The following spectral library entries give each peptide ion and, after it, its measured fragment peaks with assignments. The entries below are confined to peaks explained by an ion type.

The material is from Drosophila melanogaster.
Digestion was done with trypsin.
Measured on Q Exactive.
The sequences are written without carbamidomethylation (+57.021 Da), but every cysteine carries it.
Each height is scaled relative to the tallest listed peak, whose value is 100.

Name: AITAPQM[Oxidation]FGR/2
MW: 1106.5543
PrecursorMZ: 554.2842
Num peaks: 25
101.0713 2 imm. Q
145.0969 15 int TA-CO
155.0822 2 int TA-H2O
157.1334 91 a2
158.0923 2 y1-NH3
173.0924 11 int TA
175.1190 4 y1
185.1283 44 b2
226.1190 8 int PQ
268.1653 40 b3-H2O
286.1759 31 b3
339.2015 17 b4-H2O
373.1545 2 int PQM[Oxidation]
376.1819 73 y6++
379.2076 8 y3
411.6951 2 y7++
462.2422 3 y4-CH4SO
526.2423 6 y4
590.3020 4 y5-CH4SO
654.3011 9 y5
687.3562 100 y6-CH4SO
751.3546 87 y6
758.3929 21 y7-CH4SO
859.4406 33 y8-CH4SO
923.4336 17 y8
Match probability: 99%

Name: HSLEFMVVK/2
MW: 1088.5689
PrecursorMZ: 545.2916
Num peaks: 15
102.0553 9 imm. E
104.0531 26 imm. M
110.0713 78 imm. H
120.0808 100 imm. F
130.0859 25 y1-NH3
147.1124 36 y1
225.0977 23 b2
246.1807 16 y2
312.1776 5 y5++
536.7854 26 precursor-NH3++
614.2914 13 b5
745.3360 18 b6
826.3855 7 b7-H2O
844.3860 8 b7
952.5315 7 y8
Match probability: 99%